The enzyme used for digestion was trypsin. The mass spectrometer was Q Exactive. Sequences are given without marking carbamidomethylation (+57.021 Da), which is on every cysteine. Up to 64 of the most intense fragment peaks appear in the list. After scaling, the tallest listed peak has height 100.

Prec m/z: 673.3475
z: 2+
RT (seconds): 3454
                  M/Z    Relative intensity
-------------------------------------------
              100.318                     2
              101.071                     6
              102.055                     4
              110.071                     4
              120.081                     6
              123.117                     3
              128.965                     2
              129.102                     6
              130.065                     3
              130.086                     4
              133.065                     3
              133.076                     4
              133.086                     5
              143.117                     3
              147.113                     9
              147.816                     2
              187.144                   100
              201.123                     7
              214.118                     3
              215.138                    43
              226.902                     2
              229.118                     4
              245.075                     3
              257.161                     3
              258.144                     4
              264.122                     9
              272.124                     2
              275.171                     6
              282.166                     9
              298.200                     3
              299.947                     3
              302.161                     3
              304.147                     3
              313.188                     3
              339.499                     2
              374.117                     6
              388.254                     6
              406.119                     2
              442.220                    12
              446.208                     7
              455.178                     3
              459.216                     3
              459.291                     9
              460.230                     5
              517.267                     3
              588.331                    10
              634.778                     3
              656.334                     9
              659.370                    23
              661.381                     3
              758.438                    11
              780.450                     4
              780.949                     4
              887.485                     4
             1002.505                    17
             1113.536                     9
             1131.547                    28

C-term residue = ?
Lysine, symbol K.

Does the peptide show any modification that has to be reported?
None.

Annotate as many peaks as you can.
187.144 → a2
215.138 → b2
1131.547 → y10
659.370 → y6
1002.505 → y9
758.438 → y7
588.331 → y5
459.291 → y4
1113.536 → y10-H2O
147.113 → y1
201.123 → int. EV-CO
275.171 → y2
129.102 → y1-H2O
388.254 → y3
101.071 → Imm-Q
374.117 → int. EDE
229.118 → int. EV
102.055 → Imm-E
258.144 → y2-NH3
887.485 → y8
130.086 → y1-NH3
313.188 → int. ALQ
257.161 → y2-H2O
245.075 → int. ED
272.124 → int. AEA

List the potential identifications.
1) TLEDEVAEALQK - 0.99